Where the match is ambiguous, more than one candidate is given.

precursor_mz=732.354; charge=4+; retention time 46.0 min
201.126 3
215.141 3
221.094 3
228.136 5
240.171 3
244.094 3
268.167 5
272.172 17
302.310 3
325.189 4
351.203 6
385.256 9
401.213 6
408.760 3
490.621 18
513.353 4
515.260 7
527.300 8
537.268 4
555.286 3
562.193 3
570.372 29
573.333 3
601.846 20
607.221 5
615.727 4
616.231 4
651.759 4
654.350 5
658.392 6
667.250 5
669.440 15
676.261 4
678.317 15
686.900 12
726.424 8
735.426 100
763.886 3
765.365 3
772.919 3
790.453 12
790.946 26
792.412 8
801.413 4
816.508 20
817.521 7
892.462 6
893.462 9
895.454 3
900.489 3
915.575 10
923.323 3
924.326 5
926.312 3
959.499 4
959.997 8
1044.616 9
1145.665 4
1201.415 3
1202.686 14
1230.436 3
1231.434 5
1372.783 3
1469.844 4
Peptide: YGGPPPDSVYSGVQPGIGTEVFVGKIPR with an iron(III) ion in place of three protons (+52.911 Da) (unlocalised) [0.90]
Protein's organism: Homo sapiens
Annotation: 272.17 y2 +PR; 385.26 y3 +I; 513.35 y4 +K; 570.37 y5 +G; 669.44 y6 +V; 816.51 y7 +F; 408.76 y7++; 915.58 y8 +V; 1044.62 y9 +E; 1145.67 y10 +T; 573.33 y10++; 1202.69 y11 +G; 601.85 y11++; 658.39 y12++ +I; 1372.78 y13 +G; 686.90 y13++; 1469.84 y14 +P; 735.43 y14++; 490.62 y14+++; 221.09 b2 +YG; 1230.44 b12; 726.42 y14-H2O++; 790.45 y15-H2O++; 790.95 y15-NH3++; 228.14 VQ internal; 268.17 PGI internal; 325.19 VQP internal

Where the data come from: Origin (species): Homo sapiens. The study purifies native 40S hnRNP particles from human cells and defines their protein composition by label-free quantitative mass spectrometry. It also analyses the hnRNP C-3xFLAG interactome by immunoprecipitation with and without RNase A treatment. Proteolysis was carried out with trypsin.